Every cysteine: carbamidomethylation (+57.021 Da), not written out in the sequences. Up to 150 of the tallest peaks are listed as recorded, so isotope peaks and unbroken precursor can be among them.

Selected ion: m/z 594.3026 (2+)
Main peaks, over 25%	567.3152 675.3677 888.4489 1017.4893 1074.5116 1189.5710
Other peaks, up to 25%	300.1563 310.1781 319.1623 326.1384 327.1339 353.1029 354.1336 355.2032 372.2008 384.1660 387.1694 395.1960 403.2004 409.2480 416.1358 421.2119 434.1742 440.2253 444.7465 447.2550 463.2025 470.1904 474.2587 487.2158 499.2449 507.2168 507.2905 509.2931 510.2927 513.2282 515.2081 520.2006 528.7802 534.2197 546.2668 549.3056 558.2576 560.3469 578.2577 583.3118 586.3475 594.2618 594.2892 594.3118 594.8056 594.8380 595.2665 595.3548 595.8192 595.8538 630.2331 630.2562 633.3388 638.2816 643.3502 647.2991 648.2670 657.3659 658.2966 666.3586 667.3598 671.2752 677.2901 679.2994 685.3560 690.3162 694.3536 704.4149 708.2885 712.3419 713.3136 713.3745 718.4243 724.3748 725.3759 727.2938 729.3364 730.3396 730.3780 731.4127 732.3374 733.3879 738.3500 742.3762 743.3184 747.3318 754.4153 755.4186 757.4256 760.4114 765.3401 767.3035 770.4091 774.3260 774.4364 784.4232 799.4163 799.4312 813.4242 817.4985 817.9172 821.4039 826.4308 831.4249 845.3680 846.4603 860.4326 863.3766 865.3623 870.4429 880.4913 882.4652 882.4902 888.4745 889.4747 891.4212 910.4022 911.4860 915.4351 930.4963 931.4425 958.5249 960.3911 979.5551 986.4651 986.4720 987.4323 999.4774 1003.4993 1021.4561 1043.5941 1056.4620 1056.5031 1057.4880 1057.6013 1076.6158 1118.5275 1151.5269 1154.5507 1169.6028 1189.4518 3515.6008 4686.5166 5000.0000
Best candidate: IGEGTYGTVYK, very strong
Mods: none | Elemental formula: C54H82N12O18 | Theoretical neutral mass: 1186.5870 Da | Mass error: +3.1 ppm | Explained intensity: 28%
Peaks accounted for:
300.1563: b3
310.1781: y2
409.2480: y3
421.2119: int. YGTV
549.3056: y5-H2O
567.3152: y5
730.3780: y6
831.4249: y7
870.4429: y8-H2O
888.4489: y8
999.4774: y9-H2O
1017.4893: y9
1056.5031: y10-H2O
1057.4880: y10-NH3
1074.5116: y10

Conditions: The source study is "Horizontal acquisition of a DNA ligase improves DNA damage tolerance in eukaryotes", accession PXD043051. Source species: Adineta vaga. The sample: material: whole animal soluble protein extract. Protease used: trypsin. Note that the instrument was timsTOF Pro.